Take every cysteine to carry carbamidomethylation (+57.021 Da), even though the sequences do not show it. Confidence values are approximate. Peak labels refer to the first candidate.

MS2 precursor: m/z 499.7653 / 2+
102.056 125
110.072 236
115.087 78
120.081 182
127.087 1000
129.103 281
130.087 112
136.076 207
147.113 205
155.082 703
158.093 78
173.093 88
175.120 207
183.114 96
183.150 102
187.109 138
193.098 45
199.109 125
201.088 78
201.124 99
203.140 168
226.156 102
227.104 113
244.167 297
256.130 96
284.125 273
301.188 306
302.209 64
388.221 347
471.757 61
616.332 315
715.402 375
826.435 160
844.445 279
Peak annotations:
y1: 147.113
y2: 244.167
y3: 301.188
y4: 388.221
y6: 616.332
y7: 715.402
y8: 844.445
b2: 155.082
b3: 284.125
y1-H2O: 129.103
y1-NH3: 130.087
y2-H2O: 226.156
y8-H2O: 826.435
a2: 127.087
a3: 256.130
internal IS-H2O: 183.114
internal PE-CO: 199.109
internal IS: 201.124
internal PE: 227.104
immonium E: 102.056
Peptide call: GPEVDISGPK
Confidence in the match: confident, 99%
Other contenders: n/a
PTMs: none | Chemical formula: C43H71N11O16 | Monoisotopic mass: 997.5080 Da | Error: +8.0 ppm | Bond coverage: 7 of 9 | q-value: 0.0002 | Taxon: Equus caballus | Neutral mass: 997.516 Da | Order taken from the database: G1-P2, D5-I6

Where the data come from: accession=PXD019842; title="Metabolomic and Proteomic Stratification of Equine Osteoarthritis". Sample species: Equus caballus. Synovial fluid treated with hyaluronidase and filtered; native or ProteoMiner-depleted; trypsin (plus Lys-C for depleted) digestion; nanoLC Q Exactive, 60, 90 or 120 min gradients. The sample: material: synovial fluid; extract: ProteoMiner depleted. Proteolytic enzyme: trypsin. Which instrument? Q Exactive.